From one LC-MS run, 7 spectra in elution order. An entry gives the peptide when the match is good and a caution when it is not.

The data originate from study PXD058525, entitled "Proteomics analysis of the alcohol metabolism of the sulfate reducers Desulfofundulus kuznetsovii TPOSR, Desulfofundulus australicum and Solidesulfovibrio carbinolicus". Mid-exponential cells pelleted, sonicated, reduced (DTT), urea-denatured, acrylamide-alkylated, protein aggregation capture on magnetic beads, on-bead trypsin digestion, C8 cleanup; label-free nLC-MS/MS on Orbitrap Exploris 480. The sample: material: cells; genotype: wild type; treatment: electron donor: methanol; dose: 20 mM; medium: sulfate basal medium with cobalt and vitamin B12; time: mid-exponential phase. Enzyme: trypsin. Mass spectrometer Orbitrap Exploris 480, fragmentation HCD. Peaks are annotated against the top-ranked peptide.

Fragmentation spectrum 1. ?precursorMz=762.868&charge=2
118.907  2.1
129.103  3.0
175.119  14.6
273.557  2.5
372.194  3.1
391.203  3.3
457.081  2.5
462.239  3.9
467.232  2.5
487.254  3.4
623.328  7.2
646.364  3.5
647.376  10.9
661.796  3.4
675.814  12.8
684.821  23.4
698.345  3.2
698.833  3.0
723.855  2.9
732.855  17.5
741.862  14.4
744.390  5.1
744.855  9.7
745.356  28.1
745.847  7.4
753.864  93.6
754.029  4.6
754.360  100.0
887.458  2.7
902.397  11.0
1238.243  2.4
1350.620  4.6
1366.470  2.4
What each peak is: {"175.12": "y1 +R", "467.23": "y3 +YE", "623.33": "y4 +R", "698.35": "y11 2+", "902.40": "b8", "1350.62": "b11 +RYE", "675.81": "b11 2+", "753.86": "precursor-H2O 2+", "754.36": "precursor-NH3 2+"}
Shortlist:
1. EAARVEMDRYER 0.55

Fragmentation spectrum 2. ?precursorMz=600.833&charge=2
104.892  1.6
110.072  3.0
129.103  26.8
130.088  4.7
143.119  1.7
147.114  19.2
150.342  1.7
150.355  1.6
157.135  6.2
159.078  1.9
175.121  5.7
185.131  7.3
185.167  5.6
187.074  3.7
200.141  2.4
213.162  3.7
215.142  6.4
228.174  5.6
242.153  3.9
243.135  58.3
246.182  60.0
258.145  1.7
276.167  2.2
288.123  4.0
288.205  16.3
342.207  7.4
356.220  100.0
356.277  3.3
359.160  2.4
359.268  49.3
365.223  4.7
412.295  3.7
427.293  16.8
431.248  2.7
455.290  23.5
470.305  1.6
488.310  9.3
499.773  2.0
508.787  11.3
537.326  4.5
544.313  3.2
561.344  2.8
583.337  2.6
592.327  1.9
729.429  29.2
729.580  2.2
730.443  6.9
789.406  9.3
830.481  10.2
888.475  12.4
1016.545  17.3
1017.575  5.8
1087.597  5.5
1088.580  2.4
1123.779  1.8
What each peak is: {"175.12": "y1 +R", "276.17": "y2 +T", "561.34": "y5 +ATL", "729.43": "y7 +PA", "365.22": "y7 2+", "830.48": "y8 +T", "1016.55": "y10 +GE", "508.79": "y10 2+", "1087.60": "y11 +A", "185.13": "b2 +LA", "242.15": "b3 +G", "544.31": "y5-NH3", "356.22": "y7-H2O 2+", "499.77": "y10-H2O 2+", "157.14": "a2", "592.33": "precursor-NH3 2+"}
Shortlist:
1. LAGETPAATLTR 0.85
Modified residues: none; Cleavages seen: 8 of 11; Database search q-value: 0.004

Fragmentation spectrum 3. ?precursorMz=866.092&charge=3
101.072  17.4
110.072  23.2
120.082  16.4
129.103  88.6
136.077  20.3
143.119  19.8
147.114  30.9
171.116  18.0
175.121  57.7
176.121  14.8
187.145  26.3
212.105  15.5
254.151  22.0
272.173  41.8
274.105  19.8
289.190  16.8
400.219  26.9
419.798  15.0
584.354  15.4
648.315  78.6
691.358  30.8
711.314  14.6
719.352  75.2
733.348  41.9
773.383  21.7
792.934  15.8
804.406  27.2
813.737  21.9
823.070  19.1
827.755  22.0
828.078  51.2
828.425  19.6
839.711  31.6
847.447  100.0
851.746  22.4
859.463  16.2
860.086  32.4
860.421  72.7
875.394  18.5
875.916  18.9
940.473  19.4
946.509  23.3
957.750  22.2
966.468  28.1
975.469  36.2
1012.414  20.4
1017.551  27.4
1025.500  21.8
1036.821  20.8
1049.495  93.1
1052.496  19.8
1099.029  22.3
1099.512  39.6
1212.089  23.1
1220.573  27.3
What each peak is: -
Shortlist: no reliable match

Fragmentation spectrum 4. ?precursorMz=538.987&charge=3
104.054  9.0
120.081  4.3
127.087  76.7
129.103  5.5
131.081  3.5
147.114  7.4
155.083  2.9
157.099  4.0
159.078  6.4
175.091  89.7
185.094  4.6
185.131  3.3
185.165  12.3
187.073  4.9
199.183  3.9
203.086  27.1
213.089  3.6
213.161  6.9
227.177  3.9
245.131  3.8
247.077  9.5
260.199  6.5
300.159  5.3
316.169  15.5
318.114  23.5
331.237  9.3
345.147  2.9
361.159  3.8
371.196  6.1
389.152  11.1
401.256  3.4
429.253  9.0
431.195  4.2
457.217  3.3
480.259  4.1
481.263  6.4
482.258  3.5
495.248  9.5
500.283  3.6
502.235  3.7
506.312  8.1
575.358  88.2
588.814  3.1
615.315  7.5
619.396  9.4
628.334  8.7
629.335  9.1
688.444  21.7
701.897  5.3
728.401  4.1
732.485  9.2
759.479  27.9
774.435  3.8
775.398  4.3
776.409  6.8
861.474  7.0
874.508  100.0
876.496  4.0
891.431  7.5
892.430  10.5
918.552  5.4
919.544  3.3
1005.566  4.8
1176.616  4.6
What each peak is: {"147.11": "y1 +K", "774.44": "y7", "861.47": "y8 +S", "1176.62": "y11 +TDV", "588.81": "y11 2+", "701.90": "y13 2+ +LL", "213.16": "b2 +LV", "129.10": "y1-H2O", "185.17": "a2"}
Shortlist:
1. LVLLTDVSGVLDKDK 0.60
Likely also present: AMDALPFALK, 2+, precursor 538.80. Ions: b2 203.09, y2 260.20, b3 318.11, y3 331.24, b4 389.15, b5 502.24, y5 575.36, y6 688.44, y7 759.48, y8 874.51

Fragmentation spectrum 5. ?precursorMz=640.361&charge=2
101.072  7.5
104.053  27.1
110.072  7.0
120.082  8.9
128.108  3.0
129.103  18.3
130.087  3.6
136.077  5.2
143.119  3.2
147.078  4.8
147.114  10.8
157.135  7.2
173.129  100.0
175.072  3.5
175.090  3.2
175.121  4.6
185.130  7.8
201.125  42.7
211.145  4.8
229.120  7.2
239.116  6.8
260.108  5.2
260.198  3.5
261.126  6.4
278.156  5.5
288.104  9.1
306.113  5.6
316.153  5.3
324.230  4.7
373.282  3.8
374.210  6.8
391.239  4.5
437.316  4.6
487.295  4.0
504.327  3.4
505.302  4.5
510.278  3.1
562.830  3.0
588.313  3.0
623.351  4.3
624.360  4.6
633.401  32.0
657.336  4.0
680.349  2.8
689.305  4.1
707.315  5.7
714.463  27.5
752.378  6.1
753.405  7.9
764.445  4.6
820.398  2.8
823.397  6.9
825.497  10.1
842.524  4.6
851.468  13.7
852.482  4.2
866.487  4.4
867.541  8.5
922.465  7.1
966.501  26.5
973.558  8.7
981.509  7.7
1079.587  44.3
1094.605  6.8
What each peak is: {"147.11": "y1 +K", "260.20": "y2 +L", "373.28": "y3 +I", "633.40": "y5 +PY", "764.45": "y6 +M", "851.47": "y7 +S", "966.50": "y8 +D", "1079.59": "y9 +L", "201.13": "b2 +TV", "129.10": "y1-H2O", "130.09": "y1-NH3", "374.21": "y6-NH3 2+", "173.13": "a2", "229.12": "internal LD", "261.13": "internal PY", "316.15": "internal LDS", "487.30": "internal PYIL", "104.05": "imm(M)", "136.08": "imm(Y)"}
Shortlist:
1. TVLDSMPYILK 0.90
Modified residues: none; Cleavages seen: 8 of 10; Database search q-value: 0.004
Likely also present: SSMMQPLLLMK, 2+, precursor 639.84. Ions: b2 175.07, y2 278.16, b3 306.11, y3 391.24, y4 504.33, y6 714.46, y7 842.52, y8 973.56

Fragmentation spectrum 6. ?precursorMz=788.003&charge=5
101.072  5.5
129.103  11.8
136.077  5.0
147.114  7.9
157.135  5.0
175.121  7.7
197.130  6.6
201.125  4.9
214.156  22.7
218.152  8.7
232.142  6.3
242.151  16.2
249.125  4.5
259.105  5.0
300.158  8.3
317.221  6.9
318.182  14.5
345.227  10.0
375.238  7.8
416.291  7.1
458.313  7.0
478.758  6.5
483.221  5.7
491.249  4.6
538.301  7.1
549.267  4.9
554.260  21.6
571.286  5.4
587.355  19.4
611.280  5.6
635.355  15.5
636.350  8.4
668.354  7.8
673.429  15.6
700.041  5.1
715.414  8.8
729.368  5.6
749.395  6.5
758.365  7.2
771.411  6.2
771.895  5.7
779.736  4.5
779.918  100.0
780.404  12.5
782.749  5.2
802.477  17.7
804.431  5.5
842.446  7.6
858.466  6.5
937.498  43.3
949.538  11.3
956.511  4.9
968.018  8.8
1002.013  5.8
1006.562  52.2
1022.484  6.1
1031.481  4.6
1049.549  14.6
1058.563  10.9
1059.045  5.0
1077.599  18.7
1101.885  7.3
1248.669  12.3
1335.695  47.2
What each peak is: -
Shortlist: not identified
Seems to contain ions of: QISGNAGFEGSIVVAK, 2+, precursor 788.93. Ions: y1 147.11, y2 218.15, b2 242.15, y3 317.22, b6 571.29, y7 673.43, y9 949.54, y10 1006.56, y11 1077.60, y14 1335.70

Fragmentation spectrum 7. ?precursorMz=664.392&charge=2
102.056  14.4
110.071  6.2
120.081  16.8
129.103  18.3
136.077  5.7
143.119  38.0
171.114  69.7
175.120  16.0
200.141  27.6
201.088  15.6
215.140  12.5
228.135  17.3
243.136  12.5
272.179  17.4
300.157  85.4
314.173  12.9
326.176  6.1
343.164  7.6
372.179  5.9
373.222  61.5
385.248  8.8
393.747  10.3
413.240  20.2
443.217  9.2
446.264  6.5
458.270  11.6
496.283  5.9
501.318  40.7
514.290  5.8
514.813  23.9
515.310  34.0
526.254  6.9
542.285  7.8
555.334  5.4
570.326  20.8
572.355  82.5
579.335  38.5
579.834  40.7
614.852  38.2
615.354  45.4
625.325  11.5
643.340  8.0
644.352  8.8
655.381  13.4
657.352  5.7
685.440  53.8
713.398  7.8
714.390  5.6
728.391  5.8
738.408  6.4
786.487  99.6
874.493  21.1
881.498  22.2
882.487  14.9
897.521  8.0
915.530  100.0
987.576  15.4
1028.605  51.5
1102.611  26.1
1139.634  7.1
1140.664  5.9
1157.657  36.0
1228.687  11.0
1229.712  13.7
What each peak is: -
Shortlist: unidentified